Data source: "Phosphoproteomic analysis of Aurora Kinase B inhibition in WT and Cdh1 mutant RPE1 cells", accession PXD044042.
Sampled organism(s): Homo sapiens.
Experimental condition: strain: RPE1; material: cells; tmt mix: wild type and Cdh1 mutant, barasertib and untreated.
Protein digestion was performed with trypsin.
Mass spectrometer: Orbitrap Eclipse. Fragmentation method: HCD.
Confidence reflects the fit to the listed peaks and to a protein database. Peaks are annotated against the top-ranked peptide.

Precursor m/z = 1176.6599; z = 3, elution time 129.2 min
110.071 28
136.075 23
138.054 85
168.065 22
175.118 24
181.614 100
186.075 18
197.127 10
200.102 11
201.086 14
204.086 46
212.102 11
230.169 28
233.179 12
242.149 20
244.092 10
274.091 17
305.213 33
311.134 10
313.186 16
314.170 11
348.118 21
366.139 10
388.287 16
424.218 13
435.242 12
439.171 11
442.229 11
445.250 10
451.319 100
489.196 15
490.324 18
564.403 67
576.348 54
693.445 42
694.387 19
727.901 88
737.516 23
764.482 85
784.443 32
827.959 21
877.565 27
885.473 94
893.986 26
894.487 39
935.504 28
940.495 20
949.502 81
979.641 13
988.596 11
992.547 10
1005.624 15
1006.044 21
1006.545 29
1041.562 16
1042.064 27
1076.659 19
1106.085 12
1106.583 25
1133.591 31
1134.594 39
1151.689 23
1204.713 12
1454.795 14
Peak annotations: y1 451.32; b11^2 885.47; b8^2 727.90; y4 764.48; b12^2 949.50; y2 564.40; b5^2 576.35; y3 693.45; intact tag 305.21; b9^2 784.44; b13^2 iso1 1006.55; b14^2 iso1 1042.06; y5 877.57; b15^2 iso1 1106.58; b5 1151.69; b1 737.52; b13^2 1006.04; b10^2 827.96; b12-H2O^2 940.50; QI internal 242.15; y7 1076.66; b3^2 490.32; b14^2 1041.56; QIA internal 313.19; y6 1005.62; b8 1454.80; AE internal 201.09; b3 979.64; b15^2 1106.09; y8 1204.71; IAE internal 314.17; QIAE internal 442.23; y6-NH3 988.60; QA internal 200.10; DQ internal 244.09
Matches:
1. (+304.21)-K(+304.21)LEGDSTDLSDQIAELQAQIAELK(+304.21) | confident
Mass error: +0.8 ppm | Cleavages seen: 19 of 23 | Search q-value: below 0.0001 | Order taken from the database: L2-E3, G4-D5, S6-D8